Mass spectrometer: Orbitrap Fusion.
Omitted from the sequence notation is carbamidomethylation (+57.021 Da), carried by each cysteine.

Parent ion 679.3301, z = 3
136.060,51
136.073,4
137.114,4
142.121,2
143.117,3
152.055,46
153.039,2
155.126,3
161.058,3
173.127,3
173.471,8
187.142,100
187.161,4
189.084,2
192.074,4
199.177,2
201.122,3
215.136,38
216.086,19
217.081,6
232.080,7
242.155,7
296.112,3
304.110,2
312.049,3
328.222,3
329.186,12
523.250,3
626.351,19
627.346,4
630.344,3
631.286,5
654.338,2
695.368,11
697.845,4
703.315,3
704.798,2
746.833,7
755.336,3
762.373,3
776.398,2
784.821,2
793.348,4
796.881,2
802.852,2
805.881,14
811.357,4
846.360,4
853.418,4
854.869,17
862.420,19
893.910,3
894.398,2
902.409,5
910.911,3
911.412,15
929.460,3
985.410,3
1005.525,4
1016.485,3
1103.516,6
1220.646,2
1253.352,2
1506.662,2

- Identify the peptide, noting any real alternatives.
  TLLSESSSQSSK(+8.01)S(+79.97)PSLSSK(+8.01) (confident, 98%)

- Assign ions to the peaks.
  137.114 y1-H2O, 155.126 y1, 173.127 int. LS-CO, 187.142 a2, 189.084 int. SE-CO, 201.122 int. LS, 215.136 b2, 217.081 int. SE, 242.155 y2, 304.110 int. K(+8.01)S(+79.97), 328.222 b3, 329.186 y3, 626.351 y6, 627.346 y6 isotope, 654.338 y13-H3PO4²⁺, 695.368 y7-H3PO4, 697.845 y14-H3PO4²⁺, 703.315 y13²⁺, 746.833 y14²⁺, 762.373 y15-H3PO4²⁺, 793.348 y7, 802.852 y15-NH3²⁺, 805.881 y16-H3PO4²⁺, 811.357 y15²⁺, 846.360 y16-NH3²⁺, 854.869 y16²⁺, 862.420 y17-H3PO4²⁺, 902.409 y17-H2O²⁺, 911.412 y17²⁺, 929.460 y8, 1016.485 y9, 1103.516 y10

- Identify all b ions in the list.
  b2 and b3.

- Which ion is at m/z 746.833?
  The ion y14²⁺ accounts for m/z 746.833: the last 14 residues (SSSQSSKSPSLSSK), charge 2+.